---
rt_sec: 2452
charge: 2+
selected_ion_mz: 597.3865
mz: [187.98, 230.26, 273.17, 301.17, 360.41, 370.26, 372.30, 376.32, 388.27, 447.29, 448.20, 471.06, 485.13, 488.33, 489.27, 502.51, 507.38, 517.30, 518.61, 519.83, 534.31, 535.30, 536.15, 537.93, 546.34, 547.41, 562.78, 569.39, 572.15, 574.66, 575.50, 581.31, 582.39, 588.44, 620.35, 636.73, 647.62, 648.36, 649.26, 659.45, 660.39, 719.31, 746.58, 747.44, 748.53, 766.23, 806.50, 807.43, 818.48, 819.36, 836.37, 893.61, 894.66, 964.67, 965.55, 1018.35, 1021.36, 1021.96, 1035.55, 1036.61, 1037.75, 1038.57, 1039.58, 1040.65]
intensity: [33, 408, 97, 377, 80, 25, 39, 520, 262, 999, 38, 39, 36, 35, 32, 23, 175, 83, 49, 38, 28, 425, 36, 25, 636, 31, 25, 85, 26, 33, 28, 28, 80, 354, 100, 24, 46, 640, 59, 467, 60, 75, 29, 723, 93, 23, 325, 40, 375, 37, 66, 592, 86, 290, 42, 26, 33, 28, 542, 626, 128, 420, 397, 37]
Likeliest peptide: [TMT6plex]-ASFLVAK[TMT6plex] (0.99)
Modified residues: a TMT 6/10/11-plex tag on the N-terminus and a TMT 6/10/11-plex tag on K7
Chemical formula: C51[13C]8H98N10[15N]2O13
Precursor error: -0.1 ppm
Explained intensity: 66%
Cleavages seen: 6 of 6
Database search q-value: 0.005
Protein: Cytosolic carboxypeptidase 1 (Agtpbp1, Q641K1)
Location: 102-108
Organism: Mus musculus
Order taken from the database: none
Peak annotations: a1 = 273.17, b1 = 301.17, a2 = 360.41, b2-H2O = 370.26, y1 = 376.32, b2 = 388.27, y2 = 447.29, y2+i = 448.20, a3 = 507.38, b3-H2O = 517.30, b3 = 535.30, b3+i = 536.15, y3 = 546.34, y3+i = 547.41, prec-H2O^2 = 588.44, a4 = 620.35, b4 = 648.36, b4+i = 649.26, y4 = 659.45, y4+i = 660.39, b5 = 747.44, b5+i = 748.53, y5 = 806.50, y5+i = 807.43, b6 = 818.48, b6+i = 819.36, y6 = 893.61, y6+i = 894.66

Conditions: Species listed for the study: Homo sapiens and Mus musculus. Experimental condition: material: sorted blood reticulocytes; method: TMT multiplexed, SPS-MS3 with FAIMS; fraction: BPRP fraction 08. enzyme=trypsin. Ions fragmented via CID. Low-resolution MS/MS; allow 0.5 m/z on fragment masses.